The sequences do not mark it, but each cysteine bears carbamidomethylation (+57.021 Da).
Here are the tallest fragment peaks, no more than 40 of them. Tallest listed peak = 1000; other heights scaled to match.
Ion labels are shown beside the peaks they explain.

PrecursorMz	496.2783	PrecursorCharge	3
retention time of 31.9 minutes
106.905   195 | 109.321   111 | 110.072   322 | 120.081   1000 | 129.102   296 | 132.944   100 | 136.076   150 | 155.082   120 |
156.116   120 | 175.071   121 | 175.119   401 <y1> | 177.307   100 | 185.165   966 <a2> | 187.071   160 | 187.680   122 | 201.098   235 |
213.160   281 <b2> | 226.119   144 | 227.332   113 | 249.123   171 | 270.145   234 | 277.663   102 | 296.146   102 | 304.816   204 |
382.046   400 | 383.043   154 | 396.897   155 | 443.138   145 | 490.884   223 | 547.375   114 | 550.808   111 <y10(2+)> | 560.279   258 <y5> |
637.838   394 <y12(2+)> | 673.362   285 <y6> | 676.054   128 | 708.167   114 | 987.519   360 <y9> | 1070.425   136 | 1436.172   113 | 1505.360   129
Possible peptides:
  VLSSIADKLQAGER (0.90)
PTMs: none; Theoretical neutral mass: 1485.8151 Da; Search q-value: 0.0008; From protein: Pantothenate synthetase (panC, Q8X930); Location: 207-220; Protein's organism: Escherichia coli; Measured neutral mass: 1485.813 Da; Residues whose order the peaks leave open: V1-L2, A6-K8, Q10-E13

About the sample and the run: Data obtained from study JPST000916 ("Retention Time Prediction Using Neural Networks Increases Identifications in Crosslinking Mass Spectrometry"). The sample was sourced from Escherichia coli. E. coli K-12 lysate SEC-fractionated, crosslinked with DSS, pooled, reduced/alkylated, LysC/trypsin digested, SCX and hSAX fractionated; nano-RP C18 50 cm LC, Q Exactive HF (or Fusion Lumos), top10 stepped-HCD, precursors z=3-6. Sample details: strain: K-12 BW25113; material: cell lysate (soluble high molecular weight proteome); treatment: crosslinked with disuccinimidyl suberate; extract: SEC fractions pooled, SCX and hSAX fractionation; fraction: SCX 18, hSAX 10. Digestion was done with trypsin.